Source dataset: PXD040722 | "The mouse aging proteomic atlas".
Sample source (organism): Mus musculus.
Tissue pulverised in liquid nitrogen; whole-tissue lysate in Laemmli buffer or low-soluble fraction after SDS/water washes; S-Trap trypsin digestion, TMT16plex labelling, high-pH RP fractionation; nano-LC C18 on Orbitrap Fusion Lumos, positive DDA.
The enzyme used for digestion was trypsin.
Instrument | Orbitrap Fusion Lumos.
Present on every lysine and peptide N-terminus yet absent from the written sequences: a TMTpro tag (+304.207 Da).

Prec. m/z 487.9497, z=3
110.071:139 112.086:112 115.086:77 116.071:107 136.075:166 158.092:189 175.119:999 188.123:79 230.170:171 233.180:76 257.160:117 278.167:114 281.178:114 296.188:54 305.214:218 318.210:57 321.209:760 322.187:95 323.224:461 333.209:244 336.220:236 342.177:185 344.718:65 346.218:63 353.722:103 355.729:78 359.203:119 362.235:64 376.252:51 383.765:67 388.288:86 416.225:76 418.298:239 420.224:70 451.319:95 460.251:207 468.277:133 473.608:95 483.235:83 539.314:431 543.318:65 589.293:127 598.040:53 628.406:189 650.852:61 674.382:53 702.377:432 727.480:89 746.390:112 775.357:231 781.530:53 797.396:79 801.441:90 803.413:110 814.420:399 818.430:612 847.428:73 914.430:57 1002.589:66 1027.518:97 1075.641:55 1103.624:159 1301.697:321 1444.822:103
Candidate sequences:
  LLRGEETPSR | confident, 99%
Explained intensity: 28%
Cleavages seen: 6 of 9
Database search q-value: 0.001
Source protein: Vesicle transport protein SFT2C (Sft2d3, Q9CSV6)
Organism: Mus musculus
Neutral mass: 1460.827 Da
Peak labels:
- 112.086: imm(R-NH3)
- 158.092: y1-NH3
- 175.119: y1
- 305.214: tag ion
- 342.177: y3-NH3
- 359.203: y3
- 418.298: b1
- 460.251: y4
- 543.318: b7-H2O++
- 589.293: y5
- 727.480: b4-NH3
- 775.357: y7
- 914.430: y8-NH3
- 1002.589: b6
- 1027.518: y9-NH3